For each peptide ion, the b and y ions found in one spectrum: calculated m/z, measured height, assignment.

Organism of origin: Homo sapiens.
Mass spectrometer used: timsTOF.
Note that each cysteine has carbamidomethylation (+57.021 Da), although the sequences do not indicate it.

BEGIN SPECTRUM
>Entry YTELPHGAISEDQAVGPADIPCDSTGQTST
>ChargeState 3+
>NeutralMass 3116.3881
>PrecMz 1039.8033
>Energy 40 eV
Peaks
436.204 424 y4
493.225 477 y5
507.245 999 b4
594.273 274 y6
681.305 407 y7
721.333 645 b13²⁺
756.852 725 b14²⁺
796.332 380 y8
798.378 310 b7
806.386 707 b15²⁺
834.897 186 b16²⁺
869.415 362 b8
918.942 654 b18²⁺
956.363 477 y9
976.455 796 b19²⁺
982.499 195 b9
1032.997 619 b20²⁺
1053.415 495 y10
1081.524 433 b21²⁺
1166.499 97 y11
1198.574 495 b11
1341.603 433 b26²⁺
1456.156 787 b28²⁺
1506.638 513 y15
1512.697 327 b14
END SPECTRUM

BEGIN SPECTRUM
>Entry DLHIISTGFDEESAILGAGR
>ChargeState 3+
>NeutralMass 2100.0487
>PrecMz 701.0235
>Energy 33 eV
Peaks
303.178 130 y3
360.199 490 y4
366.177 999 b3
473.283 470 y5
479.261 629 b4
586.367 834 y6
592.345 420 b5
614.796 575 b11²⁺
657.404 265 y7
679.317 380 b12²⁺
679.377 210 b6
744.436 240 y8
837.446 350 b8
868.447 714 y17²⁺
873.479 155 y9
984.515 140 b9
1002.521 130 y10
1099.542 140 b10
1228.584 155 b11
END SPECTRUM

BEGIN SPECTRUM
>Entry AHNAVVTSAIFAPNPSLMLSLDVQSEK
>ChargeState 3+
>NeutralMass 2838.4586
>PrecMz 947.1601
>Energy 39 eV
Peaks
363.187 268 y3
390.704 583 b8²⁺
394.183 321 b4
482.764 535 b10²⁺
493.252 934 b5
556.298 696 b11²⁺
575.295 458 y10²⁺
591.817 131 b12²⁺
592.320 291 b6
693.368 422 b7
705.341 636 y6
723.879 856 y13²⁺
745.891 541 b15²⁺
780.400 268 b8
780.901 583 y14²⁺
818.425 470 y7
829.427 999 y15²⁺
845.949 797 b17²⁺
851.437 137 b9
864.945 220 y16²⁺
905.457 553 y8
911.469 494 b18²⁺
938.480 440 y17²⁺
964.521 464 b10
995.022 535 y18²⁺
1018.542 345 y9
1239.146 600 b24²⁺
1446.751 59 y13
1657.847 54 y15
END SPECTRUM

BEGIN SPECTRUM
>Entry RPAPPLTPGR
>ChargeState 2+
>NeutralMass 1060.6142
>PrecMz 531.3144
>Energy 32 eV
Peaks
430.241 999 y4
632.388 114 b6
640.378 94 y6
733.436 437 b7
737.430 437 y7
808.468 385 y8
887.510 718 b9
905.520 718 y9
END SPECTRUM

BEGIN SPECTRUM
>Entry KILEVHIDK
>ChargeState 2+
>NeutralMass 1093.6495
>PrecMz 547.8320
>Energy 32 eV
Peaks
242.186 158 b2
262.140 392 y2
355.270 339 b3
375.224 691 y3
484.313 647 b4
512.283 352 y4
583.381 528 b5
611.351 467 y5
720.440 273 b6
740.394 695 y6
833.524 40 b7
853.478 999 y7
948.551 312 b8
966.562 616 y8
END SPECTRUM

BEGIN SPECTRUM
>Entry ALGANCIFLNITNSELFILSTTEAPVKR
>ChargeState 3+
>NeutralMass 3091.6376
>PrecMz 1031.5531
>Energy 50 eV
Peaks
303.214 319 y2
427.230 243 b5
551.317 999 y10²⁺
570.372 957 y5
587.261 554 b6
700.345 327 b7
800.462 411 y7
847.413 344 b8
960.497 504 b9
988.542 76 y9
1067.081 714 y19²⁺
1074.540 814 b10
1101.626 227 y10
1197.157 722 y21²⁺
1214.710 101 y11
1333.715 495 y23²⁺
1390.736 756 y24²⁺
END SPECTRUM

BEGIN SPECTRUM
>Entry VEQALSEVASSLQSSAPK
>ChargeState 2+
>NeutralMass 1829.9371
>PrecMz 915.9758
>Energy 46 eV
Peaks
315.203 831 y3
428.214 999 b4
617.325 876 y6
817.441 651 y8
975.511 898 y10
1203.622 640 y12
1474.775 101 y15
END SPECTRUM

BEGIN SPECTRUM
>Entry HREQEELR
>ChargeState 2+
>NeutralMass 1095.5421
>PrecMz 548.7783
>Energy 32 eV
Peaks
288.203 395 y2
417.246 335 y3
423.210 317 b3
551.268 580 b4
674.347 395 y5
680.311 598 b5
803.389 473 y6
809.354 999 b6
922.438 365 b7
END SPECTRUM